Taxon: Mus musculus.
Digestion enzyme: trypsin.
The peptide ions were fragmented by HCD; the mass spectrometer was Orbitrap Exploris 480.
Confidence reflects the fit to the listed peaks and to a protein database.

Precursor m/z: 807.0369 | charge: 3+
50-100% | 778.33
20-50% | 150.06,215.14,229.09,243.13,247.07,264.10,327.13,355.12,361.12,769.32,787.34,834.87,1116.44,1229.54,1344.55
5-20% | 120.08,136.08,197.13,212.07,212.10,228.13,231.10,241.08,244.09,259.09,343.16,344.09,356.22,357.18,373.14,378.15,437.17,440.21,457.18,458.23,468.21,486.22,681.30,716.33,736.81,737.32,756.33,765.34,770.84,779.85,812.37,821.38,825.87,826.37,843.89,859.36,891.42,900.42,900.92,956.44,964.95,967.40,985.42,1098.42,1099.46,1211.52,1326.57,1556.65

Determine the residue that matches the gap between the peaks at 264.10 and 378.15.
The peaks are 114.05 apart, matching asparagine (N) with residue mass 114.04.

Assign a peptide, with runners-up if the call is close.
EENLSM[Oxidation]HQMLDQTLLELNNM
ID confidence: very strong, 98%

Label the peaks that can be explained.
150.06 = y1, 197.13 = internal TL-18, 215.14 = internal TL, 228.13 = internal NL, 229.09 = internal NN, 231.10 = a2, 241.08 = b2-18, 243.13 = internal LE, 244.09 = internal EN, 247.07 = y2-17, 259.09 = b2, 264.10 = y2, 355.12 = b3-18, 356.22 = internal LLE, 357.18 = internal ENL, 361.12 = y3-17, 373.14 = b3, 378.15 = y3, 458.23 = a4, 468.21 = b4-18, 486.22 = b4, 716.33 = y6-17, 736.81 = b12^2+, 737.32 = b12^2+ isotope, 778.33 = b13-18^2+, 787.34 = b13^2+, 834.87 = b14-18^2+, 843.89 = b14^2+, 891.42 = b15-18^2+, 900.42 = b15^2+, 900.92 = b15^2+ isotope, 956.44 = b16-17^2+, 964.95 = b16^2+, 967.40 = b8-18, 985.42 = b8, 1098.42 = b9-18, 1116.44 = b9, 1211.52 = b10-18, 1229.54 = b10, 1326.57 = b11-18, 1344.55 = b11, 1556.65 = b13-17